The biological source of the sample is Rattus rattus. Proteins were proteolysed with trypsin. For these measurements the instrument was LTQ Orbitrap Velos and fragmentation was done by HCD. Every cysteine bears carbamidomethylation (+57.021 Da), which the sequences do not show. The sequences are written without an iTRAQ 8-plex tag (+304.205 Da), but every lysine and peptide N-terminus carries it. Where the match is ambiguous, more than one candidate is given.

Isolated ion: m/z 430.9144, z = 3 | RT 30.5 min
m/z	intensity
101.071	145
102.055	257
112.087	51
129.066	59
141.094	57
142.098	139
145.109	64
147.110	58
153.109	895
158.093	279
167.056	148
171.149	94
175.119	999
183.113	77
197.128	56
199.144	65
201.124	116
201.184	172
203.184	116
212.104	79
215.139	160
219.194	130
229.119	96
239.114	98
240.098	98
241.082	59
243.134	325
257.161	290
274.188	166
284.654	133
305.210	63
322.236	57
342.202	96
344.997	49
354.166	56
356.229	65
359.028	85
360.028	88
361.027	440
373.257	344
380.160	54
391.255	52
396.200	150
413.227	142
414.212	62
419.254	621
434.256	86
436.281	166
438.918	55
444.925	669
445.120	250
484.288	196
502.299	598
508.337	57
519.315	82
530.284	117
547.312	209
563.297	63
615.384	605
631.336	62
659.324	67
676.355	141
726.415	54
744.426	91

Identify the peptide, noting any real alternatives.
- NQELEVVR (99%)

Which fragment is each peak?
[(101.07, "Imm-Q"), (102.06, "Imm-E"), (112.09, "Imm-R-NH3"), (158.09, "y1-NH3"), (171.15, "int. VV-CO"), (175.12, "y1"), (199.14, "int. VV"), (201.12, "int. EV-CO"), (215.14, "int. EL-CO"), (229.12, "int. EV"), (243.13, "int. EL"), (257.16, "y2-NH3"), (274.19, "y2"), (305.21, "intact tag"), (342.20, "int. LEV"), (356.23, "y3-NH3"), (373.26, "y3"), (419.25, "b1"), (484.29, "y4-H2O"), (502.30, "y4"), (519.32, "a2"), (530.28, "b2-NH3"), (547.31, "b2"), (615.38, "y5"), (676.36, "b3"), (726.42, "y6-H2O"), (744.43, "y6")]

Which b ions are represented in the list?
b1, b2 and b3.